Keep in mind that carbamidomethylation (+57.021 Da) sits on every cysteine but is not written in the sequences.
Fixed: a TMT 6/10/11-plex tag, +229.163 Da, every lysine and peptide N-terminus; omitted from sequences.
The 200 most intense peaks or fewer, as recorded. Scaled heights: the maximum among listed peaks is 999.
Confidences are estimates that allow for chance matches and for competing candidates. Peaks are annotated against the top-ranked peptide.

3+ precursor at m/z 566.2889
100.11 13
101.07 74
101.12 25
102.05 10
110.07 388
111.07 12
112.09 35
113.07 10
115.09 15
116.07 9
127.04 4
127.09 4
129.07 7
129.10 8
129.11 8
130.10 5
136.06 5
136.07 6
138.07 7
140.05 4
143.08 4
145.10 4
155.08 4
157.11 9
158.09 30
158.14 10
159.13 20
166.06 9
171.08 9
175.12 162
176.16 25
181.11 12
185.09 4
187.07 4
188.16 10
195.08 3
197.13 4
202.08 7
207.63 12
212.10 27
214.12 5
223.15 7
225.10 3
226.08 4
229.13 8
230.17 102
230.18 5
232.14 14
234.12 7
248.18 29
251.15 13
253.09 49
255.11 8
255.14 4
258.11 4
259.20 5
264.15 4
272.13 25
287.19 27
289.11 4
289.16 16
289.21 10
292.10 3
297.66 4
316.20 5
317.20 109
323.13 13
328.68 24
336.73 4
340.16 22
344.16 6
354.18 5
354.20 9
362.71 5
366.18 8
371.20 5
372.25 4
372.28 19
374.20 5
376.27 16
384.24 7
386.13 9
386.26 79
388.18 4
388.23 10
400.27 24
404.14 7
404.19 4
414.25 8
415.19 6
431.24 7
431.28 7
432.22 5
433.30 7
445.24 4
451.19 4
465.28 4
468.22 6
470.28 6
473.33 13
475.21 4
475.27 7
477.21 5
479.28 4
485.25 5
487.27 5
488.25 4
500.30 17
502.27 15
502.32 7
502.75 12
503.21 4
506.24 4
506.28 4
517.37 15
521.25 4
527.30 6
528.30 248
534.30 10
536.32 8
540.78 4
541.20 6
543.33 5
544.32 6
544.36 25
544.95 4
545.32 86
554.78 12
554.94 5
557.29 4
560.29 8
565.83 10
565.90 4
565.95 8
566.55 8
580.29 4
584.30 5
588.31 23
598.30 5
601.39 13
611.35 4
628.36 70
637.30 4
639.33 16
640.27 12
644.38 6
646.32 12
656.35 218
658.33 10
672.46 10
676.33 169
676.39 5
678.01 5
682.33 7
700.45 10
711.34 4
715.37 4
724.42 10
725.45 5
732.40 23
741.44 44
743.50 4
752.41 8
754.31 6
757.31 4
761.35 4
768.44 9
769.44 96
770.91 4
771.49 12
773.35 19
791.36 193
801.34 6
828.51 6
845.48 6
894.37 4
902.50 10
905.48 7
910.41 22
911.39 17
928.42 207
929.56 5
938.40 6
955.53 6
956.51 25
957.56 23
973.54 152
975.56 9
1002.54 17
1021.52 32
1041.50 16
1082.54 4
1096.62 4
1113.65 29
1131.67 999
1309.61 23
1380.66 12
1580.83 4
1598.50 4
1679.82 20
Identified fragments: 175.12 y1, 289.16 y2, 388.23 y3, 502.27 y4, 676.33 y6, 791.36 y7, 928.42 y8, 1041.50 y9, 521.25 y9^2+, 1380.66 y12, 317.20 b1, 414.25 b2, 528.30 b3, 656.35 b4, 769.44 b5, 1021.52 b7, 554.78 b8^2+, 598.30 b9^2+, 157.11 y1-H2O, 158.09 y1-NH3, 272.13 y2-NH3, 371.20 y3-NH3, 485.25 y4-NH3, 658.33 y6-H2O, 773.35 y7-H2O, 910.41 y8-H2O, 911.39 y8-NH3, 639.33 b4-NH3, 752.41 b5-NH3, 445.24 b6-NH3^2+, 502.75 b7-NH3^2+, 289.21 a1, 386.26 a2, 500.30 a3, 628.36 a4, 741.44 a5, 560.29 prec-H2O^3+, 202.08 int. SN, 212.10 int. PN, 214.12 int. NV, 223.15 int. LH-CO, 225.10 int. HD-CO, 251.15 int. LH, 253.09 int. HD, 289.11 int. SSN, 340.16 int. PNQ, 366.18 int. LHD, 388.18 int. SSNV, 404.14 int. DSSN, 415.19 int. SNVN, 101.07 immonium Q, 110.07 immonium H, 112.09 immonium R-NH3, 129.11 immonium R, 230.17 tag ion, 111.07 immonium H iso1
Ranked matches:
1. SPNQLHDSSNVNR | 99%
Mods: only the fixed ones
Formula: C66[13C]4H114N23[15N]O25
Monoisotopic mass: 1695.8491 Da
Precursor mass error: -2.5 ppm
Bond coverage: 12 of 12
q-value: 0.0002
Organism: Nematostella vectensis
Neutral mass: 1695.845 Da

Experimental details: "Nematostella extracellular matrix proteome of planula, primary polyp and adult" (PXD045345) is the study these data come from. Species sampled: Nematostella vectensis. Sample conditions: material: decellularized mesoglea (extracellular matrix). Proteolysis: trypsin. Tandem mass spectra were obtained on Q Exactive.